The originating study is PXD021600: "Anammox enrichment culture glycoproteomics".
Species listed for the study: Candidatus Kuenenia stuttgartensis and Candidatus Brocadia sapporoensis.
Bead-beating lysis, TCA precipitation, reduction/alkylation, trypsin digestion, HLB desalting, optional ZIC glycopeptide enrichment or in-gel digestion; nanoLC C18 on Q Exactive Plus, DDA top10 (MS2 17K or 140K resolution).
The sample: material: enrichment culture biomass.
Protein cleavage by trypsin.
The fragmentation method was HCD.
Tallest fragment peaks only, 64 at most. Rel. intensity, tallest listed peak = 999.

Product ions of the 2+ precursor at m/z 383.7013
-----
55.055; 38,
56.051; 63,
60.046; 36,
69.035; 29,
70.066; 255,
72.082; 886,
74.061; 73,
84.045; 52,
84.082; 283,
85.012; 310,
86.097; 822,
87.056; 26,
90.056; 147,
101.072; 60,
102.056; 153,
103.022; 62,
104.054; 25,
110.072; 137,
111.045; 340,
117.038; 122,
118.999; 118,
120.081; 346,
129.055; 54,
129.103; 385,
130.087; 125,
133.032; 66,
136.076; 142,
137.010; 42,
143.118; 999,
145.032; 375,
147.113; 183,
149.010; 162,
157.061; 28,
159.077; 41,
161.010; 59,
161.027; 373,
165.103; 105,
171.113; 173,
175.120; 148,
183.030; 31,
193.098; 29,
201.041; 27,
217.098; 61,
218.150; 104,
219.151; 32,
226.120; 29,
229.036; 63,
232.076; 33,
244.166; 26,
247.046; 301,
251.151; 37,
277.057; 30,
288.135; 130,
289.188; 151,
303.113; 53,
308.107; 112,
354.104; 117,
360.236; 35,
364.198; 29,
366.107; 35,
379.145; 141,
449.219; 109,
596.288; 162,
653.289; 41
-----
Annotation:
y1	147.113
y2	218.150
y3	289.188
y4	449.219
y5	596.288
b2	171.113
y1-H2O	129.103
y1-NH3	130.087
a2	143.118
int C[Carbamidomethyl]AA	303.113
int FC[Carbamidomethyl]A	379.145
imm(V)	72.082
imm(K-NH3)	84.082
imm(F)	120.081
Possible peptides:
#1 AVFC[Carbamidomethyl]AAK 98%
Calculated monoisotopic mass: 765.3843 Da | Explained intensity: 42% | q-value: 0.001 | Measured neutral mass: 765.388 Da | Order taken from the database: A1-V2